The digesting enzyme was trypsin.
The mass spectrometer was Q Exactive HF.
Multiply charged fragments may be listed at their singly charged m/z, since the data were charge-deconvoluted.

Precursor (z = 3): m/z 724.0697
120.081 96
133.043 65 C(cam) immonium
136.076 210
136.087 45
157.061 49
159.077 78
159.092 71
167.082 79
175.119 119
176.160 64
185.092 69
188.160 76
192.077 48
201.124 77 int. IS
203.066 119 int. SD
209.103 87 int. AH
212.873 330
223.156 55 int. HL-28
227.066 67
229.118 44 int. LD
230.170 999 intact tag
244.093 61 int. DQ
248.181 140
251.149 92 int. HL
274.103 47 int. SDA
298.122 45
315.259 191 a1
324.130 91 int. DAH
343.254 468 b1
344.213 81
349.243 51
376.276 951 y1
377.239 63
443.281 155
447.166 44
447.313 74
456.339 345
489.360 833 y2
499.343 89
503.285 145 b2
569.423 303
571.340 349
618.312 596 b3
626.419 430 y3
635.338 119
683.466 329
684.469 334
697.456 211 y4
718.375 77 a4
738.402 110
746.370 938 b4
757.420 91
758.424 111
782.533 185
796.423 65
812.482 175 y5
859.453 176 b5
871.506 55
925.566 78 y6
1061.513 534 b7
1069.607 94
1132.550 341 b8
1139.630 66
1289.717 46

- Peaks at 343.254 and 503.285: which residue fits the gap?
  Measured gap 160.031 versus residue mass 160.031: a match to cysteine (C) with carbamidomethylation.

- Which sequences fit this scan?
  {"(tmt)-IC(cam)DQISDAILDAHLK(tmt)": "high"}

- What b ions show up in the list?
  b1, b2, b3, b4, b5, b7 and b8.